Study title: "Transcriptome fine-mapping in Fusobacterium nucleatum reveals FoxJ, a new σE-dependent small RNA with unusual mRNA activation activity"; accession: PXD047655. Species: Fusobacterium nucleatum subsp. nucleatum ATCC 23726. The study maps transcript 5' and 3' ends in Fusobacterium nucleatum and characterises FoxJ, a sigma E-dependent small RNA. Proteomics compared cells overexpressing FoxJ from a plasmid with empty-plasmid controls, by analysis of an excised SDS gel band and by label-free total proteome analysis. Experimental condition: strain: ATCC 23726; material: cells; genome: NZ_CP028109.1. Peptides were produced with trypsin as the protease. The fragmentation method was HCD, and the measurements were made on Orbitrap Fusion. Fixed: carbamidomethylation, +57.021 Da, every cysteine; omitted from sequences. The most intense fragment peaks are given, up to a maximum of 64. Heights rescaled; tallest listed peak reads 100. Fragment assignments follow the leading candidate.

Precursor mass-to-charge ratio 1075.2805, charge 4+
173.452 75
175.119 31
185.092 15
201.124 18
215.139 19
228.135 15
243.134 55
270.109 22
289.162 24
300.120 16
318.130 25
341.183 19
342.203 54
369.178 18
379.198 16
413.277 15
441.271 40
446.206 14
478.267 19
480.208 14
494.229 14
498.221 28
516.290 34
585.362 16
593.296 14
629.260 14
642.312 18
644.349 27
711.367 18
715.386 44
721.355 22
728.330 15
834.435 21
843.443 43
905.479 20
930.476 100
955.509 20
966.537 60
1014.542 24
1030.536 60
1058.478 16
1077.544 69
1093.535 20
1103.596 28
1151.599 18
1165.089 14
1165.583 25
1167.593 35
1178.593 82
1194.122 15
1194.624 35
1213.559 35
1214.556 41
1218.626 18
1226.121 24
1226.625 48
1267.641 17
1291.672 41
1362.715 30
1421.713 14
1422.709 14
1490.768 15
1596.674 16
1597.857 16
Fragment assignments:
175.119	y1 +R
1030.536	y9
1167.593	y10 +H
1226.121	y22^2
318.130	b3 +TTD
966.537	y9-64
1103.596	y10-64
1194.122	y22-64^2
185.092	b2-18
300.120	b3-18
642.312	b7-18
955.509	b10-18
1194.624	y22-64^2 iso1
1226.625	y22^2 iso1
Candidate peptides:
* TTDITGAVTLPDGVEMVM(+15.99)PGDNITMTVELIHPIAM(+15.99)EQGLR (25%)
* TTDITGAVTLPDGVEM(+15.99)VMPGDNITMTVELIHPIAM(+15.99)EQGLR (20%)
Too few site-determining ions to place the modification firmly.
Measured neutral mass: 4297.093 Da